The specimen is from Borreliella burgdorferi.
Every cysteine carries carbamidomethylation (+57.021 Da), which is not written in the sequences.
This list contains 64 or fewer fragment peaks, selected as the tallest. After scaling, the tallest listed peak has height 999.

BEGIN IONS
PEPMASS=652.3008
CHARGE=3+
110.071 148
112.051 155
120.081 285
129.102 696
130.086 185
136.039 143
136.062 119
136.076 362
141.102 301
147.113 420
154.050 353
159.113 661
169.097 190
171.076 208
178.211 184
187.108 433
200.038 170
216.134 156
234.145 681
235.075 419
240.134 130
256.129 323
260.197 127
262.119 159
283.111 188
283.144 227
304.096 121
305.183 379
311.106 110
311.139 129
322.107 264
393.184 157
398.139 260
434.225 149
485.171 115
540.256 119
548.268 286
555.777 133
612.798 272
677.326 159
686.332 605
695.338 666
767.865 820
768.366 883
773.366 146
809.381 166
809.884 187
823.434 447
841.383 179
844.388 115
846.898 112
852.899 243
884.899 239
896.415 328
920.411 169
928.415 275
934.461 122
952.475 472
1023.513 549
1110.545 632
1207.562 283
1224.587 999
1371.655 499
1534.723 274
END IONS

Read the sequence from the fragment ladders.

The precursor at m/z 652.3008 with charge 3+ has a neutral mass of 1953.881 Da.

y series (read from the C-terminus; start 19.018, water plus a proton):
y1 147.113: +128.095 = K
y2 234.145: +87.032 = S
y3 305.183: +71.038 = A
y4 434.225: +129.042 = E
y5 548.268: +114.043 = N
y6 695.338: +147.070 = F
y7 823.434: +128.096 = K
y8 952.475: +129.041 = E
y9 1023.513: +71.038 = A
y10 1110.545: +87.032 = S
y11 1224.587: +114.042 = N
y12 1371.655: +147.068 = F
y13 1534.723: +163.068 = Y
Delta (MH+ - last y): 420.16 = a stretch that the mass alone does not identify

Together the steps give <420.16>YFNSAEKFNEASK, with each open stretch written as its mass.

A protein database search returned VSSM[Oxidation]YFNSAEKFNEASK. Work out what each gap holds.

VSSM[Oxidation] accounts for the 420.16 gap (calc. 420.168).
Calculated mass 1953.878 Da; observed 1953.881 Da.

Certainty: 0.99
Peak identities:
120.08  imm F
129.10  y1-H2O
130.09  y1-NH3
136.08  imm Y
147.11  y1
159.11  a2
169.10  b2-H2O
187.11  b2
216.13  y2-H2O
234.15  y2
235.08  internal-SM[Oxidation]
256.13  b3-H2O
262.12  internal-FN
283.11  internal-M[Oxidation]Y-CO
283.14  internal-YF-CO
304.10  internal-SSM[Oxidation]-H2O
305.18  y3
311.11  internal-M[Oxidation]Y
311.14  internal-YF
322.11  internal-SSM[Oxidation]
398.14  internal-SM[Oxidation]Y
434.23  y4
485.17  internal-SSM[Oxidation]Y
548.27  y5
555.78  y10^2
612.80  y11^2
677.33  y6-H2O
686.33  y12^2
695.34  y6
767.87  y13^2
768.37  y13^2 isotope
809.38  y14-CH4SO^2
809.88  y14-CH4SO^2 isotope
823.43  y7
841.38  y14^2
852.90  y15-CH4SO^2
884.90  y15^2
896.42  y16-CH4SO^2
928.42  y16^2
934.46  y8-H2O
952.48  y8
1023.51  y9
1110.55  y10
1207.56  y11-NH3
1224.59  y11
1371.66  y12
1534.72  y13